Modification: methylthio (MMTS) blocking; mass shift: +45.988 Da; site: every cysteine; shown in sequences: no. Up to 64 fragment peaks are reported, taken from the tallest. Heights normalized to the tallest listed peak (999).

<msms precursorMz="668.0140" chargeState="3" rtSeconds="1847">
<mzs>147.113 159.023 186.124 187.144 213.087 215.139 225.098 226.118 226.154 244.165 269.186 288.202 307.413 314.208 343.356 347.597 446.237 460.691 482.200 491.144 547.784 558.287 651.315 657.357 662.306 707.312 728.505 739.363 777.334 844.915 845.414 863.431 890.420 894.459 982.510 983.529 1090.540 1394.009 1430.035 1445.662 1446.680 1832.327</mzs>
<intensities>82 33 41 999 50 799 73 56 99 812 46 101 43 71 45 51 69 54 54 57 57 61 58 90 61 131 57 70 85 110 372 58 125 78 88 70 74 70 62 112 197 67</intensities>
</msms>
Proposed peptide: TLVPQSHEQPDLVQADPK
Certainty: 90%
Other possibilities: -
Elemental formula: C87H140N24O30 | Backbone bonds with an ion: 7 of 17 | Organism: Diaphorina citri | Observed mass: 2001.020 Da | Residues whose order the peaks leave open: T1-L2, P4-Q9, P10-L12, Q14-D16
Peak labels: y1 (147.113); y2 (244.165); y5 (558.287); y6 (657.357); y9 (982.510); y15++ (844.915); b2 (215.139); b3 (314.208); y2-H2O (226.154); y13-NH3 (1446.680); a2 (187.144); internal PD (213.087); internal SH (225.098); internal PQ (226.118); internal QSHE (482.200); internal PQSHEQ (707.312)

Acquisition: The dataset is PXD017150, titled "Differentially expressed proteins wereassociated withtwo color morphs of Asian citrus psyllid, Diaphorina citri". Sample species: Diaphorina citri. Protein digestion was performed with trypsin. Data acquired on Q Exactive.